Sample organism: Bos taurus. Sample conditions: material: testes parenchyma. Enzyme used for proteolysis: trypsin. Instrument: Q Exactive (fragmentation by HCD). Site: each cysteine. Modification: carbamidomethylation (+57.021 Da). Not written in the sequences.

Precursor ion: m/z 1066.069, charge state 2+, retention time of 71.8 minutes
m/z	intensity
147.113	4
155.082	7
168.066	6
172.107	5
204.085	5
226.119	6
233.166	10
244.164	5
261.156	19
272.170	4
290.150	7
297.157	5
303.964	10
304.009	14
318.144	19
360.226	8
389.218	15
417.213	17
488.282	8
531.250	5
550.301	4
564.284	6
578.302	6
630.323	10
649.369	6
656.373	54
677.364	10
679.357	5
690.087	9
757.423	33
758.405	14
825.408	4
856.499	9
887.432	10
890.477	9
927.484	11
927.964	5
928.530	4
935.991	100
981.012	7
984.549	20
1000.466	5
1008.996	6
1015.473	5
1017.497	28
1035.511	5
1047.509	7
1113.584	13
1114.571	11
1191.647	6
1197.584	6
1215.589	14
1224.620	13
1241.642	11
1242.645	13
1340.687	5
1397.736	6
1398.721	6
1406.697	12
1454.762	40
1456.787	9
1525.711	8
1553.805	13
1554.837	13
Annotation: 147.113 is y1+ +K; 360.226 is y3+ +VN; 488.282 is y5+ +GA; 656.373 is y7+ +PA; 757.423 is y8+ +T; 856.499 is y9+ +V; 984.549 is y11+ +GA; 1113.584 is y12+ +E; 1241.642 is y13+ +Q; 1397.736 is y15+ +GV; 1454.762 is y16+ +G; 1553.805 is y17+ +V; 935.991 is y20++ +PGY; 261.156 is b2+ +FL; 578.302 is b5+ +PGY; 677.364 is b6+ +V; 890.477 is b9+ +GGV; 1224.620 is y13-NH3+; 927.484 is y20-NH3++; 233.166 is a2+; 550.301 is a5+; 649.369 is a6+; 155.082 is internal PG; 226.119 is internal PAG; 297.157 is internal PAGA; 318.144 is internal PGY; 417.213 is internal PGYV; 1242.645 is y13+ M+1
Rank 1: FLPGYVGGVQEGAVTPAGAVNK
Confidence: strong
Competing matches: none
Monoisotopic mass: 2130.1110 Da
Explained intensity: 62%
Backbone bonds with an ion: 13 of 21
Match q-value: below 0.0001
From protein: 7-dehydrocholesterol reductase (DHCR7, Q5E9J5)